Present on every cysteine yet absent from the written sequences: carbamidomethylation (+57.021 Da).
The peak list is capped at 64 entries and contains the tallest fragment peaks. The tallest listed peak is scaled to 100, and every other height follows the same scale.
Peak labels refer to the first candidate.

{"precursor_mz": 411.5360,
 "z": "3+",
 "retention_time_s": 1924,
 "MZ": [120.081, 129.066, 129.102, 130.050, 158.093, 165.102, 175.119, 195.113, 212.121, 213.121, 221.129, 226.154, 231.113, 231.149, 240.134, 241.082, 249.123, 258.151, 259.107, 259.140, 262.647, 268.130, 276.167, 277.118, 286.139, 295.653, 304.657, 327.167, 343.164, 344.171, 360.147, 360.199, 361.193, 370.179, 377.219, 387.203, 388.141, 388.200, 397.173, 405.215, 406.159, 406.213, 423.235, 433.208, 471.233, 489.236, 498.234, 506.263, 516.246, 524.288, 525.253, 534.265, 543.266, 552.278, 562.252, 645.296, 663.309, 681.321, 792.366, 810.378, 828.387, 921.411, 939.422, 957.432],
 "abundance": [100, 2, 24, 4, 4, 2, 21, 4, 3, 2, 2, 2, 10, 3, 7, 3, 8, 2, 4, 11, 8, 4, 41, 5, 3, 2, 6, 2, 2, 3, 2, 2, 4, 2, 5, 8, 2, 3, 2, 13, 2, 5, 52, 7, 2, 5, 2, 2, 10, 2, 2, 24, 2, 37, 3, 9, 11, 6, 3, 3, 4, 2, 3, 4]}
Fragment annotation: 120.081: immonium F | 158.093: y_1-NH3 | 175.119: y_1 | 212.121: y_3(2+) | 221.129: internal FT-CO | 231.113: internal FT-H2O | 249.123: internal FT | 259.107: internal EF-H2O | 259.140: b_2-NH3 | 268.130: b_4-NH3(2+) | 276.167: b_2 | 277.118: internal EF | 377.219: a_3 | 387.203: b_3-H2O | 397.173: b_6-NH3(2+) | 405.215: b_3 | 406.159: internal EFE | 406.213: y_3-NH3 | 423.235: y_3 | 524.288: a_4 | 534.265: b_4-H2O | 543.266: y_8(2+) | 552.278: b_4 | 663.309: b_5-H2O | 681.321: b_5 | 792.366: b_6-H2O | 810.378: b_6 | 828.387: y_6 | 939.422: b_7-H2O | 957.432: b_7
Rank 1: FKEFEEFTR (very high)
Formula: C58H81N13O17
Theoretical neutral mass: 1231.5873 Da
Residues the ladder does not order: none

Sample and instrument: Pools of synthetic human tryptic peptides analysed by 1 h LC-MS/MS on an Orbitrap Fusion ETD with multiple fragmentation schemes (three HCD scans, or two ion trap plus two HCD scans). Sample conditions: run type: standard. Fragment ions were generated by HCD. Material: synthetic peptides.